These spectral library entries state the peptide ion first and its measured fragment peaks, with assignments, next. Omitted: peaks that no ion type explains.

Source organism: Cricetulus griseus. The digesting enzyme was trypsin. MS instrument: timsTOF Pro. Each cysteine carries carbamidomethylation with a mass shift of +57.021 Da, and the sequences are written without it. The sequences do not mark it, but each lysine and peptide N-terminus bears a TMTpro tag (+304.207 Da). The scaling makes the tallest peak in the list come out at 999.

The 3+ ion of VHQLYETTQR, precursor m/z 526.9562
1021.500 = 33 <y8-NH3+>
910.463 = 97 <y7+>
797.379 = 238 <y6+>
779.373 = 22 <y6-H2O+>
669.401 = 17 <b3+>
634.318 = 80 <y5+>
541.342 = 211 <b2+>
513.343 = 96 <a2+>
505.270 = 87 <y4+>
488.248 = 32 <y4-NH3+>
404.282 = 257 <b1+>
376.290 = 145 <a1+>
305.214 = 92 <intact tag>
286.152 = 21 <y2-NH3+>
175.116 = 156 <y1+>
136.077 = 900 <imm(Y)>
110.072 = 999 <imm(H)>
How sure: near certain